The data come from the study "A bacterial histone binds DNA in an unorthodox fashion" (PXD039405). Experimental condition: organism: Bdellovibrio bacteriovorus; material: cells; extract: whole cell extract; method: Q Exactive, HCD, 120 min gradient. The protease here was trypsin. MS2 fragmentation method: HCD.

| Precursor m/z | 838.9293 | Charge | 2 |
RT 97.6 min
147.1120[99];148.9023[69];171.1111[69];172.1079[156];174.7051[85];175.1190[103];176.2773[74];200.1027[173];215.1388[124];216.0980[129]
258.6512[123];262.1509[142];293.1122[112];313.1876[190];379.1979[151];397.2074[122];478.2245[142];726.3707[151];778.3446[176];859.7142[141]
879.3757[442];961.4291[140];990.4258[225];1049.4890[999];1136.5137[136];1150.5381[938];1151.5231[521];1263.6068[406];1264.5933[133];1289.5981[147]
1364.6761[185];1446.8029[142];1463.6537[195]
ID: QALTLTGLTANDSESR (confidence 0.99)
PTMs: none
Precursor error: +3.8 ppm
Explained intensity: 61%
Bond coverage: 10 of 15
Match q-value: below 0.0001
Species: Bdellovibrio bacteriovorus
Observed mass: 1675.844 Da
Residues the ladder does not order: Q1-A2, G7-L8, A10-D12, S13-E14
Ions assigned:
* 1049.4890 = y10
* 1150.5381 = y11
* 879.3757 = y8
* 1263.6068 = y12
* 313.1876 = b3
* 1364.6761 = y13
* 778.3446 = y7
* 200.1027 = b2
* 172.1079 = a2
* 478.2245 = y4
* 262.1509 = y2
* 215.1388 = internal-LT
* 397.2074 = b4-NH3
* 175.1190 = y1
* 171.1111 = internal-GL